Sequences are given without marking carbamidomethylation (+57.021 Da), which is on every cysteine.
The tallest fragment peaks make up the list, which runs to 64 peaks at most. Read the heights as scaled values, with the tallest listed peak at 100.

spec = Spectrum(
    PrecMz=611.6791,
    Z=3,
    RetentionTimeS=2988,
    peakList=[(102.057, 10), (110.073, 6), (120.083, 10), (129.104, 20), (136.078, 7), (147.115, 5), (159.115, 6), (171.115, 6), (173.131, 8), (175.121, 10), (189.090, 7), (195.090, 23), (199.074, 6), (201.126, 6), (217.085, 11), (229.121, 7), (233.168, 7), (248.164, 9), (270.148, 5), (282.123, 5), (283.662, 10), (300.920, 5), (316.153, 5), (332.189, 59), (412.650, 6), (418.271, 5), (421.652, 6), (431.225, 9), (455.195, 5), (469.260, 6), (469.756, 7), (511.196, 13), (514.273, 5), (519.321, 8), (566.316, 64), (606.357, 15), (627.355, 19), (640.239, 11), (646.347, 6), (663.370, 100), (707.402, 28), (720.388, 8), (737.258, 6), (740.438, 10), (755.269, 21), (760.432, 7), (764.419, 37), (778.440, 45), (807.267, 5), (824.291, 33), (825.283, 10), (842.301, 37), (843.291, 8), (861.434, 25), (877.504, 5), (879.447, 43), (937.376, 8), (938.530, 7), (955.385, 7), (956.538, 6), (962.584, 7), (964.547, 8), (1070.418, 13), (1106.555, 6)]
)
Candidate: ANKAELIESVATSTGLTK
Conf.: firm
Other candidates: none in contention
PTMs: none; Formula: C78H137N21O29; Calculated mass: 1831.9891 Da; Precursor error: +14.4 ppm; Bond coverage: 12 of 17; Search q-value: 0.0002; Measured neutral mass: 1832.015 Da; Order not shown by the fragments: A1-E5, G15-L16
Explained peaks:
imm E	102.06
y1-H2O+	129.10
y1+	147.12
y4-NH3++	201.13
y2+	248.16
y4+	418.27
b9-H2O++	469.76
b5+	514.27
y5+	519.32
y6+	606.36
b6+	627.36
y7+	707.40
b7+	740.44
y8-H2O+	760.43
y8+	778.44
y9+	877.50
y10+	964.55

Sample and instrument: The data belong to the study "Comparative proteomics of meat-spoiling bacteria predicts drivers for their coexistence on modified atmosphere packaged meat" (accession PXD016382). Experimental condition: material: bacterial cells; medium: meat simulation medium; time: exponential growth phase. The protease here was trypsin. Tandem mass spectra were obtained on Q Exactive HF-X by means of HCD fragmentation.